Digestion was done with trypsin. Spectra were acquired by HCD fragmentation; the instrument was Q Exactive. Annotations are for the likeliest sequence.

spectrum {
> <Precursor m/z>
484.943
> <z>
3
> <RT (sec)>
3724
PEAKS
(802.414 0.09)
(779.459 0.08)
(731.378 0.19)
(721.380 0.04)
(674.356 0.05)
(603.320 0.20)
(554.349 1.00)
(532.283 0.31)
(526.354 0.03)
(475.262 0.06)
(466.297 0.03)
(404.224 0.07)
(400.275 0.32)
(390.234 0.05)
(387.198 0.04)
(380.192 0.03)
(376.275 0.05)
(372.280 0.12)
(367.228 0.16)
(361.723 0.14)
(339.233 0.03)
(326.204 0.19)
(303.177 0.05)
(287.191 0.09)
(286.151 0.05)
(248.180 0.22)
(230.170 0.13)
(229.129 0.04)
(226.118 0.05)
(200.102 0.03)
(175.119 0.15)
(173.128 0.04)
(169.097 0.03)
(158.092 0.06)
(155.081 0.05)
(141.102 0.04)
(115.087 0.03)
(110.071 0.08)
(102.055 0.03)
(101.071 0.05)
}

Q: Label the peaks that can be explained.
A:
175.119 → y1 +R
303.177 → y3 +GA
404.224 → y4 +T
475.262 → y5 +A
532.283 → y6 +G
603.320 → y7 +A
674.356 → y8 +A
731.378 → y9 +G
802.414 → y10 +A
287.191 → b1 +(+229.16)-G
400.275 → b2 +I
554.349 → b4 +PG
779.459 → b7 +PAG
158.092 → y1-17
229.129 → y2-17
286.151 → y3-17
387.198 → y4-17
372.280 → a2
526.354 → a4
141.102 → int PA-28
155.081 → int PG
169.097 → int PA
200.102 → int AGA
226.118 → int GPA
380.192 → int PGPAG
230.170 → tag ion

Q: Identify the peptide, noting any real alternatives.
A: (+229.16)-GIPGPAGAAGATGAR
Assignment confidence: high
Not ruled out: none close

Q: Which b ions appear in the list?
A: b1, b2, b4 and b7.

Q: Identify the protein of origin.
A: Collagen alpha-2(I) chain (Col1a2, Q01149), residues 334 to 348.

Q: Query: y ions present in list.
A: y1, y3, y4, y5, y6, y7, y8, y9 and y10.

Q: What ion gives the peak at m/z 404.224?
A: m/z 404.224 corresponds to y4, i.e. the last 4 residues (TGAR), charge 1+.